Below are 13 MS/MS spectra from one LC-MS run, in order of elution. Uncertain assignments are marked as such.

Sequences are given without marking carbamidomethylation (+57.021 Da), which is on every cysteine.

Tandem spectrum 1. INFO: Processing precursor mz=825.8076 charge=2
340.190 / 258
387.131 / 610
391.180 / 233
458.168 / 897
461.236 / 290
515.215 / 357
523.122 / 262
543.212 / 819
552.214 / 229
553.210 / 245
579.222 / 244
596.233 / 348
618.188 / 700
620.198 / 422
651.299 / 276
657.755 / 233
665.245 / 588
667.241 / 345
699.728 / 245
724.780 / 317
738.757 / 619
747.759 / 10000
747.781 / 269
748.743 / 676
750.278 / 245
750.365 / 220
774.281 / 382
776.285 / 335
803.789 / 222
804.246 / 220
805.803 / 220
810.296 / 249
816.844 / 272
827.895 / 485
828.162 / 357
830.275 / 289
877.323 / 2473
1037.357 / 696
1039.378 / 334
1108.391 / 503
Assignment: GVPCEACPN[+0.9840]NCEDK
P(correct): 85%
PTMs: deamidation on N9
Bonds covered: 6 of 13
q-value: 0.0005
Neutral mass: 1649.601 Da
Peak assignments: y3 at 391.18 | y5 at 665.25 | y7 at 877.32 | y8 at 1037.36 | y9 at 1108.39 | y12(2+) at 747.76 | b5 at 543.21 | b7 at 774.28 | y12-18(2+) at 738.76 | b6-18 at 596.23 | int PCE at 387.13 | int PCEA at 458.17

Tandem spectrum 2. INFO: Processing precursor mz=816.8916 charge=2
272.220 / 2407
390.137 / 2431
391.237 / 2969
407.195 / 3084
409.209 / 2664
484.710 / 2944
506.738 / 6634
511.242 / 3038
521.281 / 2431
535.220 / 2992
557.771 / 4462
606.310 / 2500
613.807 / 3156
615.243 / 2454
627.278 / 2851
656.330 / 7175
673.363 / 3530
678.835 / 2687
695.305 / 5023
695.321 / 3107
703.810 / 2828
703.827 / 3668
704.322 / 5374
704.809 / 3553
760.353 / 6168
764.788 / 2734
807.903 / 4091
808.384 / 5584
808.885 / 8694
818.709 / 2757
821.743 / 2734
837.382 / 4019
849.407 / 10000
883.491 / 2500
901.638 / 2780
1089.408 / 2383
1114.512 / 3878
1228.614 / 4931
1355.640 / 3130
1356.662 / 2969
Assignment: LLYEHQNNLTEMK
P(correct): 99%
PTMs: none
Bonds covered: 8 of 12
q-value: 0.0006
Neutral mass: 1631.769 Da
Peptide ends: one end was not made by the enzyme
Peak assignments: y3 at 407.20 | y7 at 849.41 | y9 at 1114.51 | y9(2+) at 557.77 | y11(2+) at 703.83 | y12(2+) at 760.35 | b5 at 656.33 | b8(2+) at 506.74 | b10(2+) at 613.81 | b11 at 1355.64 | y11-17(2+) at 695.31 | precursor-18(2+) at 807.90 | precursor-17(2+) at 808.38 | y11(2+) M+1 at 704.32 | precursor-17(2+) M+1 at 808.89

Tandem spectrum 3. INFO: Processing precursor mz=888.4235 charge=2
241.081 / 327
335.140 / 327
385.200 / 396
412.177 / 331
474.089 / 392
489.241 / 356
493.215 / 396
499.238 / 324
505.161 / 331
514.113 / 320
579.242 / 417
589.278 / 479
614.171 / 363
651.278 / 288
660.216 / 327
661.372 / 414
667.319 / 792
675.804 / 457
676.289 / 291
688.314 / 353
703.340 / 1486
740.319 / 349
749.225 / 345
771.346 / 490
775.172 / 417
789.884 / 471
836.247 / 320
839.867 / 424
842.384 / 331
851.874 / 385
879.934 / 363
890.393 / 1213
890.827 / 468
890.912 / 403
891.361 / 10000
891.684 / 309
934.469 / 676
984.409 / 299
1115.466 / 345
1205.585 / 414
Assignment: AELEEQAASADKPNFR
P(correct): 65%
Neutral mass: 1774.832 Da
Peak assignments: y5 at 661.37 | y8 at 934.47 | y12(2+) at 667.32 | b7 at 771.35 | b8 at 842.38 | b11 at 1115.47

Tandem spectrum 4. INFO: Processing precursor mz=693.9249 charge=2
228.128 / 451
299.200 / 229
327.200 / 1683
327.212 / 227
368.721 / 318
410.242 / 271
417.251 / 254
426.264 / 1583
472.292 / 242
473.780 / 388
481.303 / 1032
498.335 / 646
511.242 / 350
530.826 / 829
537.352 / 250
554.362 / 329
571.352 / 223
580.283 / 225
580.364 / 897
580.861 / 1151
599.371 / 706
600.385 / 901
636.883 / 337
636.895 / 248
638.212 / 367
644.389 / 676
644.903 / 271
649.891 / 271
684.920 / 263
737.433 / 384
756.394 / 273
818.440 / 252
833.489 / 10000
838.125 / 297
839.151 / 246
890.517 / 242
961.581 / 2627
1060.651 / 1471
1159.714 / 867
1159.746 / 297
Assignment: VQVVKPHTPLIR
P(correct): 99%
PTMs: none
Bonds covered: 8 of 11
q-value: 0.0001
Neutral mass: 1385.835 Da
Peptide ends: one end was not made by the enzyme
Peak assignments: y4 at 498.34 | y5 at 599.37 | y6(2+) at 368.72 | y7 at 833.49 | y7(2+) at 417.25 | y8 at 961.58 | y8(2+) at 481.30 | y9 at 1060.65 | y9(2+) at 530.83 | y10 at 1159.75 | y10(2+) at 580.36 | y11(2+) at 644.39 | b2 at 228.13 | b3 at 327.20 | b4 at 426.26 | b5 at 554.36 | y8-18(2+) at 472.29 | y10-18(2+) at 571.35 | a3 at 299.20 | precursor-18(2+) at 684.92 | y10(2+) M+1 at 580.86

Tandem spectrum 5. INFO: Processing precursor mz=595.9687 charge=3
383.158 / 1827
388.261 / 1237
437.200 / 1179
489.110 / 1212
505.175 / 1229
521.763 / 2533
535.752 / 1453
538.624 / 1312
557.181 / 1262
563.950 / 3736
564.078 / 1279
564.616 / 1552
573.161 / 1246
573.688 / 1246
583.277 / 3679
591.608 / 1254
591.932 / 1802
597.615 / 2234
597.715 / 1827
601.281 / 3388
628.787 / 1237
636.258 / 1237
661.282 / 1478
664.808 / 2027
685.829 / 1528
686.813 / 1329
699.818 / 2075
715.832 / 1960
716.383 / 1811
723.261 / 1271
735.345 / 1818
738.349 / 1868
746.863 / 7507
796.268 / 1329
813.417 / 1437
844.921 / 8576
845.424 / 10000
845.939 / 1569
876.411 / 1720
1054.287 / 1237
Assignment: PPVPRPEHCEGAAAGLK
P(correct): 90%
PTMs: only the fixed ones
Bonds covered: 7 of 16
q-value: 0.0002
Neutral mass: 1784.884 Da
Peptide ends: one end was not made by the enzyme
Peak assignments: y8 at 716.38 | y9 at 876.41 | y14(2+) at 746.86 | y16(2+) at 844.92 | b9(2+) at 535.75 | b11(2+) at 628.79 | b13(2+) at 699.82 | b14(2+) at 735.35 | y14-17(2+) at 738.35 | y16(2+) M+1 at 845.42

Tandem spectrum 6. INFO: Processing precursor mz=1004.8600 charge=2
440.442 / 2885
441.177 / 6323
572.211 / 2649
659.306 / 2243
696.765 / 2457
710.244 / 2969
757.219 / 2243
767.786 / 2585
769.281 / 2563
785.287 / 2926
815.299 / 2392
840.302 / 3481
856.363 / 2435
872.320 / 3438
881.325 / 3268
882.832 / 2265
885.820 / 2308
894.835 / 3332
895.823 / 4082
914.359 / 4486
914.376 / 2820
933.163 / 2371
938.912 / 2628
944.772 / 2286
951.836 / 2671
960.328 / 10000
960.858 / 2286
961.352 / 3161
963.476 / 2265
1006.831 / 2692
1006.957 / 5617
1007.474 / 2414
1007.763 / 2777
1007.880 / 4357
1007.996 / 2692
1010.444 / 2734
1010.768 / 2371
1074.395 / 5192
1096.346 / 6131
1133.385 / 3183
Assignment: GKDTCEEDCPGSTMGYMA
P(correct): 70%
Neutral mass: 2007.705 Da
Peak assignments: y4 at 441.18 | y5 at 572.21 | y9 at 914.38 | y10 at 1074.40 | b16(2+) at 894.84 | b17(2+) at 960.33 | b13-18(2+) at 710.24 | b16-18(2+) at 885.82 | b17-17(2+) at 951.84

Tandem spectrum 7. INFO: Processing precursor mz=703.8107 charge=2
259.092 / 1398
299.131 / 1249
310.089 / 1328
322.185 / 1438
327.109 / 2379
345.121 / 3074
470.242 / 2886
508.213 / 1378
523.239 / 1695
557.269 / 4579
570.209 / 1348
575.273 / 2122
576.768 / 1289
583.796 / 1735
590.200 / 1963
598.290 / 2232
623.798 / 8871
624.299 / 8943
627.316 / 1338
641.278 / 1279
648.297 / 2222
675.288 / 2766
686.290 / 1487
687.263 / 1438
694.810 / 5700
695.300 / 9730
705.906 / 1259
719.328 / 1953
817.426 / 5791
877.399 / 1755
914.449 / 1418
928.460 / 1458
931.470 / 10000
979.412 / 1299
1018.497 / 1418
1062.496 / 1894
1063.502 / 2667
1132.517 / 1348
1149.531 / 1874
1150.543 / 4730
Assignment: CPSMNLFSHGTR
P(correct): 99%
PTMs: only the fixed ones
Bonds covered: 7 of 11
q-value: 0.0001
Neutral mass: 1405.607 Da
Peptide ends: one end was not made by the enzyme
Peak assignments: y4 at 470.24 | y5 at 557.27 | y7 at 817.43 | y8 at 931.47 | y9 at 1062.50 | y10 at 1149.53 | y10(2+) at 575.27 | y11(2+) at 623.80 | b3 at 345.12 | b5 at 590.20 | y8-17 at 914.45 | y9-17(2+) at 523.24 | y10-17 at 1132.52 | b3-18 at 327.11 | precursor-18(2+) at 694.81 | precursor-17(2+) at 695.30 | y11(2+) M+1 at 624.30

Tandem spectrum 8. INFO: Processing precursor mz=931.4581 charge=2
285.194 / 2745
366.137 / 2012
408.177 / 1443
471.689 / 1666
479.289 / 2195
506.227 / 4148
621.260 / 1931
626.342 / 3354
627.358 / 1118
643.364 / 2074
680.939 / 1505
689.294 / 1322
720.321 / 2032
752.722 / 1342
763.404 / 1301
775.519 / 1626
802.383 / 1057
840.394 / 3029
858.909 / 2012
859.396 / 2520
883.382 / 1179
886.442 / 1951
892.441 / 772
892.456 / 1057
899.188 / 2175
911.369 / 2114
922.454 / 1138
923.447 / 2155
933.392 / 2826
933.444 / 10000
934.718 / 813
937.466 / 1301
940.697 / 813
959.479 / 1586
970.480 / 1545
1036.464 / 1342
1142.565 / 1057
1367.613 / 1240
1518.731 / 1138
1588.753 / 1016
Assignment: LAGVGVEHEHLVDCAQK
P(correct): 80%
Neutral mass: 1860.902 Da
Peak assignments: y4 at 506.23 | y5 at 621.26 | y6 at 720.32 | y8 at 970.48 | b7 at 626.34 | b8 at 763.40 | b9 at 892.46 | b11 at 1142.57 | y14-17(2+) at 802.38 | b6-18 at 479.29 | precursor-18(2+) at 922.45

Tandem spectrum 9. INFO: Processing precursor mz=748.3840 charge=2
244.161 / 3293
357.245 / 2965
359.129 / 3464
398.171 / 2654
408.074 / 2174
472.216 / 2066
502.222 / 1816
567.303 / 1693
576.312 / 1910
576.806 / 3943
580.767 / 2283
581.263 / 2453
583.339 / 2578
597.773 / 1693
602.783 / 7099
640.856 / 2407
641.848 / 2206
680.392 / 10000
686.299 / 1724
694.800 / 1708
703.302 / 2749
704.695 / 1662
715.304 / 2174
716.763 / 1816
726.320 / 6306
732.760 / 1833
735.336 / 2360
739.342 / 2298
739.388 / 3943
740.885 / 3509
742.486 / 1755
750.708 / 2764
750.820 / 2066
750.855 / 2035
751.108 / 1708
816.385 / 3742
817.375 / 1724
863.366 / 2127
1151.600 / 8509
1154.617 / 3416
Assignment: TDKPTCIPPELPK
P(correct): 85%
PTMs: only the fixed ones
Bonds covered: 6 of 12
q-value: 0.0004
Neutral mass: 1494.753 Da
Peptide ends: one end was not made by the enzyme
Peak assignments: y2 at 244.16 | y3 at 357.25 | y5 at 583.34 | y6 at 680.39 | y10 at 1151.60 | b6 at 703.30 | b7 at 816.39 | y10-18(2+) at 567.30 | precursor-18(2+) at 739.39 | int PTCI at 472.22

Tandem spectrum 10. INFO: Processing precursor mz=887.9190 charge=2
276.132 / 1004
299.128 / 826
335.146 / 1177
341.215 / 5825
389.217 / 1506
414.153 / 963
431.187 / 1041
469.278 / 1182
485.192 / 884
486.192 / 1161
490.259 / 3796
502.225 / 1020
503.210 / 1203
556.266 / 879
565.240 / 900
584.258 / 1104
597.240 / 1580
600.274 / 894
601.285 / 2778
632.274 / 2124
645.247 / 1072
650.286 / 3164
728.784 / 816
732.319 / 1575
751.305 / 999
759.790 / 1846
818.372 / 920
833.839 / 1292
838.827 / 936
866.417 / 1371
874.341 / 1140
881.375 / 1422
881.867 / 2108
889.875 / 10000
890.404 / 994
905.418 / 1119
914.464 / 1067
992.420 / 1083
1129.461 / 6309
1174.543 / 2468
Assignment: SGK[+43.0058]DAVMEMNSIQPPK
P(correct): 70%
Also possible: [+43.0058]-SGKDAVMEMNSIQPPK, probability 10%
Neutral mass: 1773.823 Da
Peak assignments (top candidate): y3 at 341.22 | y4 at 469.28 | y8 at 914.46 | y10 at 1174.54 | b4 at 431.19 | b5 at 502.23 | b6 at 601.29 | b7 at 732.32 | b9 at 992.42 | b11(2+) at 597.24 | b3-17 at 299.13 | b4-17 at 414.15 | b5-17 at 485.19 | b6-17 at 584.26

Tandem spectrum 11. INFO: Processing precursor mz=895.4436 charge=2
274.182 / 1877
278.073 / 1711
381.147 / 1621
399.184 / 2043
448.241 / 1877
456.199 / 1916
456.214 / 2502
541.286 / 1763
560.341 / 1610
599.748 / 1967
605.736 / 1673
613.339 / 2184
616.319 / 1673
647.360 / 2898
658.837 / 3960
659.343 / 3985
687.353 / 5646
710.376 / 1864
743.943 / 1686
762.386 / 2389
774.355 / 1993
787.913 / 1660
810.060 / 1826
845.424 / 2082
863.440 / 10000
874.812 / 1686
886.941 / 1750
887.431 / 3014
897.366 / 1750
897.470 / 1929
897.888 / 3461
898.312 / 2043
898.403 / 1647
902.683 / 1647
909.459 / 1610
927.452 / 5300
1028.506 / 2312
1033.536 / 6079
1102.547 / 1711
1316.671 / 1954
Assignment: ESSLGPWGITN[+0.9840]GSATAIK
P(correct): 85%
PTMs: deamidation on N11
Bonds covered: 6 of 17
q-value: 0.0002
Neutral mass: 1788.873 Da
Peak assignments: y7 at 647.36 | y8 at 762.39 | y9 at 863.44 | y11 at 1033.54 | y13 at 1316.67 | y13(2+) at 658.84 | y14(2+) at 687.35 | b9 at 927.45 | b10 at 1028.51 | y9-18 at 845.42 | b4-18 at 399.18 | b5-18 at 456.21 | b9-18 at 909.46 | precursor-17(2+) at 886.94 | y13(2+) M+1 at 659.34

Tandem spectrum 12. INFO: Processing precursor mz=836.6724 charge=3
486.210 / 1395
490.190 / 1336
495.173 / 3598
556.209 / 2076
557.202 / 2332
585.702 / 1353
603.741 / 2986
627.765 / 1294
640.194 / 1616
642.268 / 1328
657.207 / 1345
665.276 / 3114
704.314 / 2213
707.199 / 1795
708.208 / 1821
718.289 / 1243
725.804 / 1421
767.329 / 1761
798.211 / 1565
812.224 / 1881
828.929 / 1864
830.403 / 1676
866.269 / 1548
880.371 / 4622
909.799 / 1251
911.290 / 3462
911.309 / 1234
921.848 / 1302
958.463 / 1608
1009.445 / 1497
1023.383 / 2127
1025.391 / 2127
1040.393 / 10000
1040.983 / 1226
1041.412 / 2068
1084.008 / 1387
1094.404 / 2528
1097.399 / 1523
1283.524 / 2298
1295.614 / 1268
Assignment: CCETSCILSLGSVCNTGLCCR picked at isotope +1
P(correct): 90%
PTMs: only the fixed ones
Bonds covered: 7 of 20
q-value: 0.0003
Neutral mass: 2506.995 Da (M+1 peak)
Peak assignments: y3 at 495.17 | y5 at 665.28 | y7 at 880.37 | y8 at 1040.39 | y11 at 1283.52 | y11(2+) at 642.27 | b6 at 798.21 | b7 at 911.31 | y8-17 at 1023.38

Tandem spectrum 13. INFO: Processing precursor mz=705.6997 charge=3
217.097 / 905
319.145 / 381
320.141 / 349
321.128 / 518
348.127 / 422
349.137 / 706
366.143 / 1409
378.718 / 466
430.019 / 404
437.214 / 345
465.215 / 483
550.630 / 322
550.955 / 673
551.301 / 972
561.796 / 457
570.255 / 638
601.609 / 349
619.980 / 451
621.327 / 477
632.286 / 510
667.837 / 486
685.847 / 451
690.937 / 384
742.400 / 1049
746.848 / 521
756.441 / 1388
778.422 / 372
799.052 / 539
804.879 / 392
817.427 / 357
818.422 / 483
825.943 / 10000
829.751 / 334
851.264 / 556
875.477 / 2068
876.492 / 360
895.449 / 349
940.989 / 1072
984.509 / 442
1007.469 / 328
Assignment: FSMVPALQQELDSRPQLR
P(correct): 90%
PTMs: none
Bonds covered: 6 of 17
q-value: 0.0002
Neutral mass: 2114.077 Da
Peptide ends: one end was not made by the enzyme
Peak assignments: y6 at 756.44 | y6(2+) at 378.72 | y10(2+) at 621.33 | y14(2+) at 825.94 | y15(2+) at 875.48 | y16(2+) at 940.99 | y17(2+) at 984.51 | b3 at 366.14 | b4 at 465.22 | y14-17(2+) at 817.43 | b2-18 at 217.10

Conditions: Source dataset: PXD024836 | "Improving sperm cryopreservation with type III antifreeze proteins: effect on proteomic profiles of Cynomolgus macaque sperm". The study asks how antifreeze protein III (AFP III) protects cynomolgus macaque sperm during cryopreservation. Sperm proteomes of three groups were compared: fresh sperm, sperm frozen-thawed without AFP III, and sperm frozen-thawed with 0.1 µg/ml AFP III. The digest was prepared with trypsin. MS/MS acquired on timsTOF Pro.